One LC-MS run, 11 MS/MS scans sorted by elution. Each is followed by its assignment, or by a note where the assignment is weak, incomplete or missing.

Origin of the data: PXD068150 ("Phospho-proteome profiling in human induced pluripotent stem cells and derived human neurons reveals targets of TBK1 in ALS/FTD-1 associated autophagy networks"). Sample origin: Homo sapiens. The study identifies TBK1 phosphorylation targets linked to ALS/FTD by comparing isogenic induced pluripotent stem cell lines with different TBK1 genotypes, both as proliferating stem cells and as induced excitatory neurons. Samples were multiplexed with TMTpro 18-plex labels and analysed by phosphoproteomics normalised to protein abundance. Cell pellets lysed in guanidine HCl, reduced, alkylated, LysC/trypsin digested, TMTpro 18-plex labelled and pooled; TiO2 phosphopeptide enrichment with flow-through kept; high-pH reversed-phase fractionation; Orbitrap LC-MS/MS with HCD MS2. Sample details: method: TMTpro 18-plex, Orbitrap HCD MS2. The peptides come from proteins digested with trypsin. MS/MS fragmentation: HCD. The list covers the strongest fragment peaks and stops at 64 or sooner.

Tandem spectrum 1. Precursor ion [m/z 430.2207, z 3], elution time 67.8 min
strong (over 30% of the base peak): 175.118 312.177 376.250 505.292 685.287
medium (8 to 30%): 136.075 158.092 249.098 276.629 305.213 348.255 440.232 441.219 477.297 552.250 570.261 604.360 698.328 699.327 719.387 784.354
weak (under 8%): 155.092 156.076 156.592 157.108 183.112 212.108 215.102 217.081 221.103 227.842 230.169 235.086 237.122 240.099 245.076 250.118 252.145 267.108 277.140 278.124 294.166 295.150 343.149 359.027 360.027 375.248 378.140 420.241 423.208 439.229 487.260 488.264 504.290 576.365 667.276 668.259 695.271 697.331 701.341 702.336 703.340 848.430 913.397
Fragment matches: [(175.12, "y_1 +R"), (312.18, "y_2 +H"), (156.59, "y_2²⁺"), (441.22, "y_3 +E"), (570.26, "y_4 +E"), (685.29, "y_5 +D"), (343.15, "y_5²⁺"), (784.35, "y_6 +V"), (913.40, "y_7 +E"), (376.25, "b_1 +[+304.2071]-A"), (505.29, "b_2 +E"), (604.36, "b_3 +V"), (719.39, "b_4 +D"), (848.43, "b_5 +E"), (157.11, "y_1-H2O"), (158.09, "y_1-NH3"), (294.17, "y_2-H2O"), (295.15, "y_2-NH3"), (423.21, "y_3-H2O"), (212.11, "y_3-H2O²⁺"), (552.25, "y_4-H2O"), (276.63, "y_4-H2O²⁺"), (667.28, "y_5-H2O"), (668.26, "y_5-NH3"), (348.26, "a_1"), (477.30, "a_2"), (576.37, "a_3"), (215.10, "int. VD"), (217.08, "int. DE-CO"), (245.08, "int. DE"), (249.10, "int. EH-H2O"), (267.11, "int. EH"), (305.21, "whole tag")]
Plausible peptides:
  [+304.2071]-AEVDEEHR (99%)
Order not shown by the fragments: none

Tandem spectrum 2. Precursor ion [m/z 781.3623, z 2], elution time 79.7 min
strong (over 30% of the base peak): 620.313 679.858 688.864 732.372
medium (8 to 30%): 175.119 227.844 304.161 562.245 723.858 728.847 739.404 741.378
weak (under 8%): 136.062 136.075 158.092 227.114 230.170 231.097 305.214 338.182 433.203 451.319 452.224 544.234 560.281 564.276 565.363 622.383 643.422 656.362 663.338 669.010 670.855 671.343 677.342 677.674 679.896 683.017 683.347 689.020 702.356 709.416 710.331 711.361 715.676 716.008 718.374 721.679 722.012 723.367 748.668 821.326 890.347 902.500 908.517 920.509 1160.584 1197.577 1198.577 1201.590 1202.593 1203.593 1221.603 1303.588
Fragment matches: [(175.12, "y_1 +R"), (304.16, "y_2 +E"), (433.20, "y_3 +E"), (562.25, "y_4 +E"), (821.33, "y_7 +GSD"), (158.09, "y_1-NH3"), (544.23, "y_4-H2O"), (890.35, "y_8-H3PO4"), (643.42, "b_3-H3PO4"), (902.50, "b_6-H3PO4"), (1160.58, "b_8-H3PO4"), (732.37, "prec-H3PO4²⁺"), (305.21, "whole tag")]
Plausible peptides:
  [+304.2071]-LRS[+79.9663]GSDEEER (95%)
Order not shown by the fragments: L1-S3, G4-D6

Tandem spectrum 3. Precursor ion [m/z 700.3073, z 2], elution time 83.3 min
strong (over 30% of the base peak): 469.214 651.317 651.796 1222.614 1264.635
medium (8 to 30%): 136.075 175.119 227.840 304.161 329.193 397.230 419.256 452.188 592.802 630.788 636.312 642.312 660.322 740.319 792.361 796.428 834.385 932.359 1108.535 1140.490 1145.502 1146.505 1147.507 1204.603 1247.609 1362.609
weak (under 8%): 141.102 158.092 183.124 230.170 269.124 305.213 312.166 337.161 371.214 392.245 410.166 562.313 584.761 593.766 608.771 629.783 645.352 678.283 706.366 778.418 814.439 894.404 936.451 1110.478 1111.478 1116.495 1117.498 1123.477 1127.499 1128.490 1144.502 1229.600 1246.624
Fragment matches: [(175.12, "y_1 +R"), (304.16, "y_2 +E"), (740.32, "y_6"), (392.25, "b_1 +[+304.2071]-S"), (158.09, "y_1-NH3"), (562.31, "b_3-H3PO4"), (706.37, "b_5-H3PO4"), (1127.50, "b_8-H3PO4"), (651.32, "prec-H3PO4²⁺"), (136.08, "imm(Y)"), (305.21, "whole tag")]
Plausible peptides:
  [+304.2071]-SS[+79.9663]TGSYEER (50%)
  [+304.2071]-SST[+79.9663]GSYEER (45%)

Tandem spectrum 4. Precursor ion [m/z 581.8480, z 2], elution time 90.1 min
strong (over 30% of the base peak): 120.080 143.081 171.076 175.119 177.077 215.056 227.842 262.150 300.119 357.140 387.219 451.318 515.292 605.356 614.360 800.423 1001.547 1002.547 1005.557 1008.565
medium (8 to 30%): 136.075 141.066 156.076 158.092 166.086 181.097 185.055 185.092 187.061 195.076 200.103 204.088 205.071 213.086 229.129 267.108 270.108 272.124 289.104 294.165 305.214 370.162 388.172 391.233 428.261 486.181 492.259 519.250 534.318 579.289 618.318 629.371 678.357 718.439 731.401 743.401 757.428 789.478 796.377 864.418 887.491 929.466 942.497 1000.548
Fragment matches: [(175.12, "y_1 +R"), (629.37, "y_6"), (757.43, "y_7 +Q"), (534.32, "b_2 +[+304.2071]-TQ"), (605.36, "b_3 +A"), (718.44, "b_4 +L"), (789.48, "b_5 +A"), (158.09, "y_1-NH3"), (229.13, "y_2-NH3"), (305.21, "whole tag")]
Plausible peptides:
  [+304.2071]-TQALAQAR (90%)
Order not shown by the fragments: Q6-A7

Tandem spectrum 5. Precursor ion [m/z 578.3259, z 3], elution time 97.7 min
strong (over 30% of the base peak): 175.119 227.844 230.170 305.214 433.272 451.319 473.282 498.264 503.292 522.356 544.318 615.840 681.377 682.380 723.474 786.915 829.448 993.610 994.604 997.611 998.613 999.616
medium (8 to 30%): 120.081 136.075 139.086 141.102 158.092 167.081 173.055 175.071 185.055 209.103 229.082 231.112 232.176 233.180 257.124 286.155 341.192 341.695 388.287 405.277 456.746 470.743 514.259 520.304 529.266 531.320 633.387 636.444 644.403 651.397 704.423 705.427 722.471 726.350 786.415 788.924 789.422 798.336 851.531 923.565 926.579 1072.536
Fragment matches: [(175.12, "y_1 +R"), (503.29, "y_4 +ISQ"), (1072.54, "y_10"), (615.84, "b_9²⁺"), (158.09, "y_1-NH3"), (286.16, "y_2-NH3"), (531.32, "b_2-NH3"), (644.40, "b_3-NH3"), (305.21, "whole tag")]
Plausible peptides:
  [+304.2071]-SRLPANTADISQR (90%)
Order not shown by the fragments: S1-L3, P4-D9, I10-Q12

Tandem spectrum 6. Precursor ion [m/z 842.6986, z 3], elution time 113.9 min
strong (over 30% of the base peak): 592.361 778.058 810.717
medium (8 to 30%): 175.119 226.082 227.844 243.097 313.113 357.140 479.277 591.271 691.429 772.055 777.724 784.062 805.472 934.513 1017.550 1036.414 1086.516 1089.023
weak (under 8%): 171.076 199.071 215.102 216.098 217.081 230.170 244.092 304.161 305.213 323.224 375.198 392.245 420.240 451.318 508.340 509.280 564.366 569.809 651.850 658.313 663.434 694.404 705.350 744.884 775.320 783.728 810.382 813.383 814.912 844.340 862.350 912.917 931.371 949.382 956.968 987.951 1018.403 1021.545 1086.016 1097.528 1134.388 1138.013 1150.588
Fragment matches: [(175.12, "y_1 +R"), (304.16, "y_2 +E"), (375.20, "y_3 +A"), (591.27, "y_5 +SE"), (1134.39, "y_10"), (392.25, "b_1 +[+304.2071]-S"), (479.28, "b_2 +S"), (592.36, "b_3 +L"), (691.43, "b_4 +V"), (805.47, "b_5 +N"), (934.51, "b_6 +E"), (1021.55, "b_7 +S"), (1150.59, "b_8 +E"), (775.32, "y_7-H3PO4"), (862.35, "y_8-H3PO4"), (949.38, "y_9-H3PO4"), (1036.41, "y_10-H3PO4"), (564.37, "a_3"), (663.43, "a_4"), (305.21, "whole tag")]
Plausible peptides:
  [+304.2071]-SSLVNESENQSSSS[+79.9663]DSEAER (85%)
  [+304.2071]-SSLVNESENQSSS[+79.9663]SDSEAER (10%)
Order not shown by the fragments: N9-Q10, S11-D15, S16-E17

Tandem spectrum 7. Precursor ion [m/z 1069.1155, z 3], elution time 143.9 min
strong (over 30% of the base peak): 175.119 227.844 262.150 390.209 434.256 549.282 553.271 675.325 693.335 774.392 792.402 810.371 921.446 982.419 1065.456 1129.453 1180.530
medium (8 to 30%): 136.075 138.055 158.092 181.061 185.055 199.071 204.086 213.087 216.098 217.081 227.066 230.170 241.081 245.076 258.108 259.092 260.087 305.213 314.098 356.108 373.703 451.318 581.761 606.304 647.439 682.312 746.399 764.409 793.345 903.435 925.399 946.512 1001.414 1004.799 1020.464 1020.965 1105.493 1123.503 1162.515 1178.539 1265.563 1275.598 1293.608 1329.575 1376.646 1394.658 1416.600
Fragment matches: [(175.12, "y_1 +R"), (262.15, "y_2 +S"), (390.21, "y_3 +Q"), (553.27, "y_4 +Y"), (682.31, "y_5 +E"), (810.37, "y_6 +Q"), (925.40, "y_7 +D"), (982.42, "y_8 +G"), (1129.45, "y_9 +M[+15.9949]"), (1329.58, "y_11 +SL"), (1416.60, "y_12 +S"), (434.26, "b_1 +[+304.2071]-E"), (158.09, "y_1-NH3"), (793.35, "y_6-NH3"), (1065.46, "y_9-CH4SO"), (1178.54, "y_10-CH4SO"), (1265.56, "y_11-CH4SO"), (675.33, "b_4-NH3"), (774.39, "b_5-NH3"), (903.44, "b_6-NH3"), (1105.49, "b_8-NH3"), (1162.52, "b_9-NH3"), (1275.60, "b_10-NH3"), (1376.65, "b_11-NH3"), (199.07, "int. ES-H2O"), (216.10, "int. TN"), (217.08, "int. ES"), (258.11, "int. QE"), (260.09, "int. SDG"), (136.08, "imm(Y)"), (305.21, "whole tag")]
Plausible peptides:
  [+304.2071]-ENGSVESDGLTNDS[+79.9663]SSLM[+15.9949]GDQEYQSR (55%)
  [+304.2071]-ENGSVESDGLT[+79.9663]NDSSSLM[+15.9949]GDQEYQSR (10%)
  [+304.2071]-ENGSVES[+79.9663]DGLTNDSSSLM[+15.9949]GDQEYQSR (10%)
  [+304.2071]-ENGSVESDGLTNDSS[+79.9663]SLM[+15.9949]GDQEYQSR (10%)

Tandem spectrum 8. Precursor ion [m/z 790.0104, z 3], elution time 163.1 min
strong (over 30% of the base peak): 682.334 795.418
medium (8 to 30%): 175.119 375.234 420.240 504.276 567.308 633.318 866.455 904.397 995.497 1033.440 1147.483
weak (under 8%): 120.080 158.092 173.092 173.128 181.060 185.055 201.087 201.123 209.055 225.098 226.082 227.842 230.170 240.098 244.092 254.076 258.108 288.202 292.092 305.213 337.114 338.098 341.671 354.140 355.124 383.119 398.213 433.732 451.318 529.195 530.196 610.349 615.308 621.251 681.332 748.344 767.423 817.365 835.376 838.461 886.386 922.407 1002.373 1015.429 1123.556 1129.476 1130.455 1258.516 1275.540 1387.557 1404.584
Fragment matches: [(175.12, "y_1 +R"), (288.20, "y_2 +L"), (375.23, "y_3 +S"), (504.28, "y_4 +E"), (633.32, "y_5 +E"), (748.34, "y_6 +D"), (835.38, "y_7 +S"), (1002.37, "y_8 +S[+79.9663]"), (420.24, "b_1 +[+304.2071]-D"), (567.31, "b_2 +F"), (682.33, "b_3 +D"), (795.42, "b_4 +I"), (866.46, "b_5 +A"), (995.50, "b_6 +E"), (1123.56, "b_7 +Q"), (158.09, "y_1-NH3"), (615.31, "y_5-H2O"), (817.37, "y_7-H2O"), (904.40, "y_8-H3PO4"), (1033.44, "y_9-H3PO4"), (1147.48, "y_10-H3PO4"), (1275.54, "y_11-H3PO4"), (1404.58, "y_12-H3PO4"), (767.42, "a_4"), (838.46, "a_5"), (173.09, "int. AE-CO"), (173.13, "int. SL-CO"), (201.09, "int. AE"), (201.12, "int. SL"), (226.08, "int. NE-H2O"), (240.10, "int. EQ-H2O"), (244.09, "int. NE"), (258.11, "int. EQ"), (120.08, "imm(F)"), (305.21, "whole tag")]
Plausible peptides:
  [+304.2071]-DFDIAEQNES[+79.9663]SDEESLR (90%)
  [+304.2071]-DFDIAEQNESS[+79.9663]DEESLR (5%)
Order not shown by the fragments: N8-E9

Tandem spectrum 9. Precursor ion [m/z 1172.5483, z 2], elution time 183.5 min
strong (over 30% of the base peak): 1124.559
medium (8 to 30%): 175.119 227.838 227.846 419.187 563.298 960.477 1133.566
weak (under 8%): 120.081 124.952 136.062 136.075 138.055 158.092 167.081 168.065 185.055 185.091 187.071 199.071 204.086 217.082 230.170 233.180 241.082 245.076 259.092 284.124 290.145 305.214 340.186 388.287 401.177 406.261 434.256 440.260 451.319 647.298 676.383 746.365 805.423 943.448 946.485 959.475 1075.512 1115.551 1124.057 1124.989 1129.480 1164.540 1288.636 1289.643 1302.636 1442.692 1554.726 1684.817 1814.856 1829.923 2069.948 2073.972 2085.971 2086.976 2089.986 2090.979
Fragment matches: [(175.12, "y_1 +R"), (290.15, "y_2 +D"), (419.19, "y_3 +E"), (647.30, "y_5 +LD"), (746.37, "y_6 +V"), (959.48, "y_8 +NV"), (434.26, "b_1 +[+304.2071]-E"), (563.30, "b_2 +E"), (676.38, "b_3 +I"), (805.42, "b_4 +E"), (158.09, "y_1-NH3"), (401.18, "y_3-H2O"), (406.26, "a_1"), (305.21, "whole tag")]
Plausible peptides:
  [+304.2071]-EEIEAS[+79.9663]NIDNVVLDEDR (99%)
Order not shown by the fragments: A5-D9, N10-V11, L13-D14

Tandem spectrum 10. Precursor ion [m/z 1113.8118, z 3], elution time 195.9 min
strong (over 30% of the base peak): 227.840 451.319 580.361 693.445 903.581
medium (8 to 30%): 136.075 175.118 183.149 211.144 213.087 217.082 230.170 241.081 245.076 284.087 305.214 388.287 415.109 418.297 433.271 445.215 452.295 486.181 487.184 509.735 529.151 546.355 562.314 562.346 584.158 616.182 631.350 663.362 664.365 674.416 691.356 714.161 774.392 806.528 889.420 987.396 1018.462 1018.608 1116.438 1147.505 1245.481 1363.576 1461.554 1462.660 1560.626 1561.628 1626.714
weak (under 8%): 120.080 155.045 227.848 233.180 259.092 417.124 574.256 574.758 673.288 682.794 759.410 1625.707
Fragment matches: [(451.32, "y_1 +K[+304.2071]"), (580.36, "y_2 +E"), (693.45, "y_3 +L"), (806.53, "y_4 +I"), (903.58, "y_5 +P"), (452.30, "y_5²⁺"), (1018.61, "y_6 +D"), (433.27, "b_1 +[+304.2071]-Q"), (562.31, "b_2 +E"), (691.36, "b_3 +E"), (987.40, "b_5 +T[+79.9663]D"), (1116.44, "b_6 +E"), (1245.48, "b_7 +E"), (1461.55, "b_9 +TD"), (1560.63, "b_10 +V"), (562.35, "y_2-H2O"), (774.39, "b_4-H3PO4"), (889.42, "b_5-H3PO4"), (1018.46, "b_6-H3PO4"), (1147.51, "b_7-H3PO4"), (1363.58, "b_9-H3PO4"), (1625.71, "b_11-H3PO4"), (663.36, "a_3"), (183.15, "int. PI-CO"), (211.14, "int. PI"), (213.09, "int. DP"), (217.08, "int. TD"), (241.08, "int. EE-H2O"), (245.08, "int. DE"), (259.09, "int. EE"), (136.08, "imm(Y)"), (305.21, "whole tag"), (1561.63, "b_10 13C"), (1626.71, "b_11-H3PO4 13C")]
Plausible peptides:
  [+304.2071]-QEET[+79.9663]DEETDVYS[+79.9663]NSDDDPILEK[+304.2071] (45%)
  [+304.2071]-QEET[+79.9663]DEETDVYSNS[+79.9663]DDDPILEK[+304.2071] (45%)

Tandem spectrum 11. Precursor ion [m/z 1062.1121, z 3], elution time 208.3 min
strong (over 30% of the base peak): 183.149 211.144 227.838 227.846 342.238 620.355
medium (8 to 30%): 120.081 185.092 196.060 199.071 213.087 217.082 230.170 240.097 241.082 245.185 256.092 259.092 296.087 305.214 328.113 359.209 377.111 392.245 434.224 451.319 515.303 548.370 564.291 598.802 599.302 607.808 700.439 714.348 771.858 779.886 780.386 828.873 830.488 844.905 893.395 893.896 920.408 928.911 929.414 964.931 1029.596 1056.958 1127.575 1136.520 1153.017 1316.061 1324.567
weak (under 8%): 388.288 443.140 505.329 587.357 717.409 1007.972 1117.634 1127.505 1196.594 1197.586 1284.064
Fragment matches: [(245.19, "y_2 +IL"), (342.24, "y_3 +P"), (1127.58, "b_7"), (564.29, "b_7²⁺"), (607.81, "b_8²⁺ +S"), (828.87, "b_12²⁺"), (893.40, "b_13²⁺ +E"), (928.91, "b_14²⁺ +A"), (587.36, "b_3-H3PO4"), (700.44, "b_4-H3PO4"), (434.22, "b_5-H2O²⁺"), (1029.60, "b_7-H3PO4"), (515.30, "b_7-H3PO4²⁺"), (1196.59, "b_8-H2O"), (1197.59, "b_8-NH3"), (598.80, "b_8-H2O²⁺"), (779.89, "b_12-H3PO4²⁺"), (920.41, "b_14-NH3²⁺"), (328.11, "int. PDD"), (377.11, "int. NM[+15.9949]D"), (443.14, "int. PDDD"), (305.21, "whole tag"), (780.39, "b_12-H3PO4²⁺ 13C"), (893.90, "b_13²⁺ 13C"), (929.41, "b_14²⁺ 13C")]
Plausible peptides:
  [+304.2071]-GRS[+79.9663]LSLESPDDDEAAS[+79.9663]DQENM[+15.9949]DPIL (50%)
  [+304.2071]-GRSLS[+79.9663]LESPDDDEAAS[+79.9663]DQENM[+15.9949]DPIL (35%)